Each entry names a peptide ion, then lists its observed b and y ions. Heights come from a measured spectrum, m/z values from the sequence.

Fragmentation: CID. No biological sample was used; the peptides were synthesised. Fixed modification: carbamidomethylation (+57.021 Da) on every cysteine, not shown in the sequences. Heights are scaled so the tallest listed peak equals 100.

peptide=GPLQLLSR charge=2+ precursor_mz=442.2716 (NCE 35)
<peaks>
155.081/21 = b2
175.119/9 = y1
262.151/75 = y2
268.166/27 = b3
308.692/1 = y5^2+
365.235/48 = y6^2+
375.235/76 = y3
396.224/36 = b4
413.761/25 = y7^2+
488.319/100 = y4
509.308/31 = b5
616.378/84 = y5
622.392/38 = b6
709.424/6 = b7
729.462/32 = y6
</peaks>

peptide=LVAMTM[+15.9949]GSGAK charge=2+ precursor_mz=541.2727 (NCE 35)
<peaks>
210.116/1 = y5^2+
213.160/21 = b2
218.150/1 = y2
275.171/2 = y3
284.197/10 = b3
334.158/1 = y7^2+
362.203/1 = y4
399.678/2 = y8^2+
415.237/4 = b4
419.225/5 = y5
435.196/20 = y9^2+
484.731/5 = y10^2+
516.285/2 = b5
566.260/6 = y6
663.320/2 = b6
667.308/26 = y7
720.342/1 = b7
798.348/19 = y8
807.374/2 = b8
864.395/1 = b9
869.386/100 = y9
935.432/4 = b10
968.454/2 = y10
</peaks>

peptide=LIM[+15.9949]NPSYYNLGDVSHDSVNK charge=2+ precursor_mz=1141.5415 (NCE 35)
<peaks>
360.224/2 = y3
374.211/9 = b3
447.256/29 = y4
488.254/10 = b4
529.249/1 = y10^2+
562.283/23 = y5
585.307/1 = b5
642.813/2 = y12^2+
672.339/7 = b6
699.342/26 = y6
724.344/2 = y13^2+
786.374/56 = y7
835.402/15 = b7
849.392/8 = y15^2+
860.904/1 = b15^2+
885.442/100 = y8
897.918/45 = y16^2+
918.417/3 = b16^2+
954.940/16 = y17^2+
961.933/4 = b17^2+
998.465/21 = b8
1000.469/23 = y9
1011.467/10 = b18^2+
1057.491/84 = y10
1068.489/25 = b19^2+
1112.508/13 = b9
1170.575/44 = y11
1225.592/25 = b10
1282.614/4 = b11
1284.618/64 = y12
1397.641/27 = b12
1447.681/73 = y13
1496.709/11 = b13
1583.741/6 = b14
1610.745/18 = y14
1697.777/14 = y15
1720.800/10 = b15
1794.829/55 = y16
1835.827/19 = b16
1908.872/11 = y17
1922.859/2 = b17
</peaks>

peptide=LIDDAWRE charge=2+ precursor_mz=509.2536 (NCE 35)
<peaks>
148.060/1 = y1
227.175/22 = b2
281.143/1 = y4^2+
304.162/6 = y2
338.656/1 = y5^2+
342.202/5 = b3
396.170/1 = y6^2+
435.727/6 = b7^2+
452.712/1 = y7^2+
457.229/5 = b4
490.241/13 = y3
528.266/6 = b5
561.278/7 = y4
676.305/8 = y5
714.346/4 = b6
791.332/100 = y6
870.447/7 = b7
904.416/3 = y7
</peaks>

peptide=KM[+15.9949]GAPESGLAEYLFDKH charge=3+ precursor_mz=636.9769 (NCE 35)
<peaks>
200.103/1 = y3^2+
251.128/1 = b5^2+
273.637/1 = y4^2+
276.138/6 = b2
284.172/8 = y2
315.649/2 = b6^2+
330.179/3 = y5^2+
333.159/1 = b3
359.165/2 = b7^2+
387.676/4 = b8^2+
399.199/7 = y3
404.196/18 = b4
411.711/14 = y6^2+
444.218/8 = b9^2+
476.232/7 = y7^2+
479.737/7 = b10^2+
501.249/2 = b5
511.751/24 = y8^2+
544.258/9 = b11^2+
546.267/30 = y4
568.293/11 = y9^2+
596.803/6 = y10^2+
625.790/23 = b12^2+
630.292/9 = b6
640.320/1 = y11^2+
659.351/24 = y5
682.332/9 = b13^2+
717.324/6 = b7
753.367/41 = y13^2+
755.866/7 = b14^2+
774.345/23 = b8
788.886/4 = y14^2+
813.379/20 = b15^2+
817.396/40 = y15^2+
822.414/31 = y6
877.427/24 = b16^2+
887.429/18 = b9
890.914/100 = y16^2+
951.457/20 = y7
958.466/8 = b10
1022.494/17 = y8
1087.509/13 = b11
1135.578/1 = y9
1192.600/2 = y10
1250.572/4 = b12
1279.632/2 = y11
1363.656/2 = b13
1408.674/1 = y12
1505.727/2 = y13
1510.725/1 = b14
1625.752/2 = b15
</peaks>